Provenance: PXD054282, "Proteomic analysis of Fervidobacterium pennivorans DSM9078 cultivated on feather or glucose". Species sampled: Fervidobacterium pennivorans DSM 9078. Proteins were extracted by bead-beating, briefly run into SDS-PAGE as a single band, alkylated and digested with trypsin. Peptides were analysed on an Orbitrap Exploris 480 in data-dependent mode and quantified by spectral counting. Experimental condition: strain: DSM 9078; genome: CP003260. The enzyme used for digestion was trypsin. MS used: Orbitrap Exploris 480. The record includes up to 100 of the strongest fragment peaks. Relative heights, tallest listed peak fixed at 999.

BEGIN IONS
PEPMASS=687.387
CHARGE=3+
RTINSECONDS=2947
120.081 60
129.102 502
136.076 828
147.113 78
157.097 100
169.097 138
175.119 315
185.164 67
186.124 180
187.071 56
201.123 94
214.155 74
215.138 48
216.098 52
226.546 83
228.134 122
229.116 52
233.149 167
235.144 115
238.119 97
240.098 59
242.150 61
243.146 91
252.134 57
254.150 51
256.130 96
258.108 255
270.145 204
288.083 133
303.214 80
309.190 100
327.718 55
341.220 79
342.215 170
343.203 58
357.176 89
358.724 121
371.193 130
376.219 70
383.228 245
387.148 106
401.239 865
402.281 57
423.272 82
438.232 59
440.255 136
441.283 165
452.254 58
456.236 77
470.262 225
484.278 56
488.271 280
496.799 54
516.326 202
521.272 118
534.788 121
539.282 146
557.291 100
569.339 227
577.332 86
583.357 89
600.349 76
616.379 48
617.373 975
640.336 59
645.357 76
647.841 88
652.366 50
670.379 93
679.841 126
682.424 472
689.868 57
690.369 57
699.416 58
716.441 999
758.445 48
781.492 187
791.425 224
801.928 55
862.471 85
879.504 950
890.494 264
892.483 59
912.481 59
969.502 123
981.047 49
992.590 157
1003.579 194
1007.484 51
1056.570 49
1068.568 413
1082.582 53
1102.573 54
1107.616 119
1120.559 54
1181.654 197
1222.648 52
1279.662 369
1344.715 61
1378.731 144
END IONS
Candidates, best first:
  VGGKVQIVGDDLYVTNVKR - 99%
Modified residues: none
Intensity explained: 62%
Cleavages seen: 17 of 18
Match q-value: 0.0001
From protein: Enolase (eno, H9UEN1)
Taxon: Fervidobacterium pennivorans
Order not shown by the fragments: G3-K4
Labelled peaks:
175.119,y1
303.214,y2
402.281,y3
516.326,y4
617.373,y5
309.190,y5(2+)
716.441,y6
358.724,y6(2+)
879.504,y7
440.255,y7(2+)
992.590,y8
496.799,y8(2+)
1107.616,y9
1222.648,y10
1279.662,y11
640.336,y11(2+)
1378.731,y12
689.868,y12(2+)
981.047,y18(2+)
157.097,b2
342.215,b4
441.283,b5
569.339,b6
682.424,b7
781.492,b8
1068.568,b11
534.788,b11(2+)
1181.654,b12
1344.715,b13
600.349,y5-NH3
699.416,y6-NH3
862.471,y7-NH3
801.928,y14-NH3(2+)
423.272,b5-H2O
129.102,a2
186.124,a3
201.123,internal-VT
214.155,internal-QI-CO
216.098,internal-TN
228.134,internal-VQ
229.116,internal-DL
242.150,internal-QI
243.146,internal-GGK
288.083,internal-GDD
341.220,internal-VQI
387.148,internal-VGDD
136.076,Y immonium
690.369,y12(2+) M+1